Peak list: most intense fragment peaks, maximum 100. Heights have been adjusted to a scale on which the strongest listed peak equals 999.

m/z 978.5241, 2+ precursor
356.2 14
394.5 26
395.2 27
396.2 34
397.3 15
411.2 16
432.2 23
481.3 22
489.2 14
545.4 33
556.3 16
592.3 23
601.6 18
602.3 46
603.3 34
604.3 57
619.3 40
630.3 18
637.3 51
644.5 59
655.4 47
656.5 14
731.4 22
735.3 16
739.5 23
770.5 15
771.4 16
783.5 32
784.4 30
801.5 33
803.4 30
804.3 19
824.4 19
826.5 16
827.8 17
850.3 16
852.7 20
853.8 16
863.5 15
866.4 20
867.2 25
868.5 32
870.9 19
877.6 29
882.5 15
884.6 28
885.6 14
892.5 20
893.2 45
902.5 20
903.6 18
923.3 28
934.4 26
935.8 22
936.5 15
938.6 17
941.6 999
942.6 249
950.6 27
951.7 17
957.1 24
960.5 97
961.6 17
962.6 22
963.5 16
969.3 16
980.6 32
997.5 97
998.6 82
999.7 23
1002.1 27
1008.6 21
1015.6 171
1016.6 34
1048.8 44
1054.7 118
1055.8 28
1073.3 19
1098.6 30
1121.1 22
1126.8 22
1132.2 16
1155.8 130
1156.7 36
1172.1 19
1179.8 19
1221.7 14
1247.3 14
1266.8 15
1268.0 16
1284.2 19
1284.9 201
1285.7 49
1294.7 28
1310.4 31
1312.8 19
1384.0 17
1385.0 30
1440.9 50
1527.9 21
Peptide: GNLGSSGVETIPSIVLDAAR
Certainty: very strong, 99%
Chemical formula: C83H142N24O30; Share of listed intensity explained: 55%; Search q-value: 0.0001; Source protein: Uncharacterized protein (Tb03.1J15.780, Q57XV1); Protein positions: 210-229; Measured neutral mass: 1955.034 Da; Order not shown by the fragments: G1-N2, L3-S5, G7-V8, P12-R20
Peak assignments:
mz,ion
941.6,y9
942.6,y9 isotope
1284.9,y12
1015.6,b11
1155.8,y11
1054.7,y10
997.5,b11-H2O
1440.9,y14
1285.7,y12 isotope
655.4,b8-NH3
893.2,y18²⁺
1156.7,y11 isotope
1016.6,b11 isotope
801.5,b9
783.5,b9-H2O
1055.8,y10 isotope
1294.7,b14-H2O
739.5,y7-H2O
1527.9,y15
902.5,b10
656.5,b8-NH3 isotope

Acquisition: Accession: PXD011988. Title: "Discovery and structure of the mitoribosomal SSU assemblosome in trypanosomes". Sample organism: Trypanosoma brucei brucei TREU927. Reduction (TCEP), alkylation (iodoacetamide), Lys-C and trypsin digestion, Sep-Pak tC18 cleanup; LC-MS/MS on LTQ Orbitrap Elite, 120,000 resolution MS1, ion trap fragmentation. Sample conditions: strain: TREU927; material: affinity-purified mitoribosomal small subunit assembly intermediate. The protease here was trypsin. Measurements were performed with LTQ Orbitrap Elite as the instrument. Fragments were measured at unit resolution, so match them within 0.5 m/z.